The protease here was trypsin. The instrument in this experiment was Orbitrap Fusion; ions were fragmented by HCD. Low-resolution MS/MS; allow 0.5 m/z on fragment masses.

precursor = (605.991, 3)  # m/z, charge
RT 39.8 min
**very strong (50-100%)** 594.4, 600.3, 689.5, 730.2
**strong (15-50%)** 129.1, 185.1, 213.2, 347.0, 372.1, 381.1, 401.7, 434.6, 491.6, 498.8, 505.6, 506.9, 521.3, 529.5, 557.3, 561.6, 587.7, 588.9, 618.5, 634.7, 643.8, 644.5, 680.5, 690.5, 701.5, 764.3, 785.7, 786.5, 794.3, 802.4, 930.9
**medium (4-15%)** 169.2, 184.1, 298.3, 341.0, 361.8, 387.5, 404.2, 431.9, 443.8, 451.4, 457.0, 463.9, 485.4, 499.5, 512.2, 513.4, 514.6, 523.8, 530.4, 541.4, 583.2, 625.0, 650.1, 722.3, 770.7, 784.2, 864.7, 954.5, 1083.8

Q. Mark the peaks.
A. 730.2 is y13^2; 689.5 is y6; 802.4 is y7; 618.5 is y5; 701.5 is y12^2; 587.7 is y10^2; 643.8 is y11^2; 213.2 is b2-NH3; 794.3 is y14^2; 690.5 is y6 M+1; 512.2 is b5-H2O; 404.2 is y3; 443.8 is b8^2

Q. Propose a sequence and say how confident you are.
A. {"QTQGDLDQQIAITTRK": 0.99}